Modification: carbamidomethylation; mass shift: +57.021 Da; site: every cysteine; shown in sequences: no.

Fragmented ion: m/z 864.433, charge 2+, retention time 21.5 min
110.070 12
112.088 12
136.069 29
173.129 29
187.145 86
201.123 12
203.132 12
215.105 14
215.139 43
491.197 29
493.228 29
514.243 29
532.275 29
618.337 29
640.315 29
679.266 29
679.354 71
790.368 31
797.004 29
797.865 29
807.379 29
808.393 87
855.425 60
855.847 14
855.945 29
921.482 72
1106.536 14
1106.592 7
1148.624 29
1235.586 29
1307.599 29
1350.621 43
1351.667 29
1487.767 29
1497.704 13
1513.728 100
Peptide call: TIYDSNLIEFDNKR
Reliability: 99%
Other candidates: n/a
Mods: none
Molecular formula: C76H118N20O26
Share of listed intensity explained: 56%
Bonds covered: 7 of 13
Assigned peaks:
110.070 12 ?
112.088 12 immonium R-NH3
136.069 29 ?
173.129 29 ?
187.145 86 a2
201.123 12 ?
203.132 12 ?
215.105 14 ?
215.139 43 b2
491.197 29 ?
493.228 29 b4
514.243 29 ?
532.275 29 y4
618.337 29 ?
640.315 29 ?
679.266 29 ?
679.354 71 y5
790.368 31 b7-NH3
797.004 29 ?
797.865 29 ?
807.379 29 b7
808.393 87 y6
855.425 60 parent-H2O++
855.847 14 ?
855.945 29 ?
921.482 72 y7
1106.536 14 ?
1106.592 7 ?
1148.624 29 y9
1235.586 29 ?
1307.599 29 ?
1350.621 43 ?
1351.667 29 ?
1487.767 29 ?
1497.704 13 ?
1513.728 100 y12

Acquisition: Conditions of this sample: organism: Schwanniomyces etchellsii; strain: CECT 11406; material: yeast cells. Digestion: trypsin. Acquisition instrument: TripleTOF 6600+.